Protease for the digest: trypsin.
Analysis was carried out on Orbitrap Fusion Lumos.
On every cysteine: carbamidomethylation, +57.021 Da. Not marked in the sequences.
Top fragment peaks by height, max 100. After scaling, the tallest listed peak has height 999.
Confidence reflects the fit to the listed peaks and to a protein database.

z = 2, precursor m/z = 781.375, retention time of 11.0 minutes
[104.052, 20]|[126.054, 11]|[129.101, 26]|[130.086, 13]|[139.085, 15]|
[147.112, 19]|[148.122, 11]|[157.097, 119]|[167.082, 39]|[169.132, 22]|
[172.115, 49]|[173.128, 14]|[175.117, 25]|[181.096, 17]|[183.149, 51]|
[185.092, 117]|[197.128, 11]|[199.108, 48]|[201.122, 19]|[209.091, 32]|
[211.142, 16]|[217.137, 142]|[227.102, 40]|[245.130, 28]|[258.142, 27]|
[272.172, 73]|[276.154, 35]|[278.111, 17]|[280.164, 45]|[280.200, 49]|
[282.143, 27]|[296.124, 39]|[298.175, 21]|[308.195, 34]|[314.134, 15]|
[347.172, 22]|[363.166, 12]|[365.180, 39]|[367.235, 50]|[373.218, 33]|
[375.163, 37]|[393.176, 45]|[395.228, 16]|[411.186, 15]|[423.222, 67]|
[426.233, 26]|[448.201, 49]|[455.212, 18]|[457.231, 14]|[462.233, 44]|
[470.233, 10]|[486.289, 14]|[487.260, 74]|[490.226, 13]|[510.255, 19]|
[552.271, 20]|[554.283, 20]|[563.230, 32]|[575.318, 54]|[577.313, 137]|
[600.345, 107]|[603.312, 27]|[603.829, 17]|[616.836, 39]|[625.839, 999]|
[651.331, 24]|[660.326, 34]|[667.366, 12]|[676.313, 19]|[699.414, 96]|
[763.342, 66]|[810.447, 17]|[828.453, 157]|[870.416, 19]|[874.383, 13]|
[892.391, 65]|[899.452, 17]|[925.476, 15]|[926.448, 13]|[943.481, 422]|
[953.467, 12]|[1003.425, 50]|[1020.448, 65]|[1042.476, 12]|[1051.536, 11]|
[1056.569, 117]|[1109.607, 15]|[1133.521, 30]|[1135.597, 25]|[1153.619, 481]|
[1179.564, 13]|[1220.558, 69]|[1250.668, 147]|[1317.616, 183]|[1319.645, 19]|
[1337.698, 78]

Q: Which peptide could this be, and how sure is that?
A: MLPSLQESLDGDEK (0.99)

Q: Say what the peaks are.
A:
* 147.112 = y1
* 276.154 = y2
* 448.201 = y4
* 563.230 = y5
* 676.313 = y6
* 763.342 = y7
* 892.391 = y8
* 1020.448 = y9
* 1133.521 = y10
* 1220.558 = y11
* 1317.616 = y12
* 245.130 = b2
* 129.101 = y1-H2O
* 130.086 = y1-NH3
* 258.142 = y2-H2O
* 874.383 = y8-H2O
* 1003.425 = y9-NH3
* 217.137 = a2
* 104.052 = immonium M